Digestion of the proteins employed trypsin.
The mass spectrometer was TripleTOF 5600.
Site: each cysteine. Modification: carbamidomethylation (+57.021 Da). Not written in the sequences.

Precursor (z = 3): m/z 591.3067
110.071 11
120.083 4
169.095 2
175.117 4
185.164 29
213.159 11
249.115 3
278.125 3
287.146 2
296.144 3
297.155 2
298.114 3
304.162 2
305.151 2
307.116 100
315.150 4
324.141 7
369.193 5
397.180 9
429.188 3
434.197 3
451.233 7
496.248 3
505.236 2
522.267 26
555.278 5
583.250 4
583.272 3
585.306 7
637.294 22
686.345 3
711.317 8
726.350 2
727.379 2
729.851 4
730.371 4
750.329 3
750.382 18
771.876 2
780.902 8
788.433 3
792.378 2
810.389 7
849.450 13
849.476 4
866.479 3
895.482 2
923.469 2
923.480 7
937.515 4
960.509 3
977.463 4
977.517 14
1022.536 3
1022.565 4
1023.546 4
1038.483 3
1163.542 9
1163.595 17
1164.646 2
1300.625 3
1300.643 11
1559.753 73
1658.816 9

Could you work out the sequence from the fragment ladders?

The uncharged mass of the precursor at m/z 591.3067 (3+) is 1770.898 Da.

y series, read from the C-terminus, beginning at water plus a proton (19.018):
y1 175.117: +156.099 = R
y2 304.162: +129.045 = E
y3 451.233: +147.071 = F
y4 522.267: +71.034 = A
y5 637.294: +115.027 = D
y6 750.382: +113.088 = L/I
y7 849.450: +99.068 = V
y8 977.517: +128.067 = Q
y9 1163.595: +186.078 = W
y10 1300.643: +137.048 = H
y? 1559.753: +259.110 = a gap, perhaps C(+57.02) + V, or M + Q
y? 1658.816: +99.063 = V
Intact peptide (MH+) less the final y ion: 113.09 = L/I

b ions read from the N-terminal end; the starting point is a proton (1.007):
b2 213.159: +212.152 = a gap, perhaps L/I + V
b? 923.469: +710.310 = residues not identified by this step
b? 1022.536: +99.067 = V

Putting the steps together: LV[259.110 Da]HWQVLDAFER. This is not a full sequence. I and L are not distinguished.

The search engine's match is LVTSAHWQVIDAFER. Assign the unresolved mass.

259.110: TSA, 259.117 by calculation
The peptide's calculated mass is 1770.905 Da.

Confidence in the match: near certain, 99%
Explained peaks: imm H at 110.07 | imm F at 120.08 | y1 at 175.12 | a2 at 185.16 | b2 at 213.16 | y2 at 304.16 | int. TSAH at 397.18 | y3-17 at 434.20 | y3 at 451.23 | y4-17 at 505.24 | y4 at 522.27 | precursor-18^3 at 585.31 | y5 at 637.29 | y11^2 at 686.35 | y12^2 at 729.85 | y6 at 750.38 | y13-17^2 at 771.88 | y7 at 849.45 | a8 at 895.48 | b8 at 923.47 | y8 at 977.52 | b9 at 1022.54 | b9 iso1 at 1023.55 | y9 at 1163.60 | y10 at 1300.64 | y13 at 1559.75 | y14 at 1658.82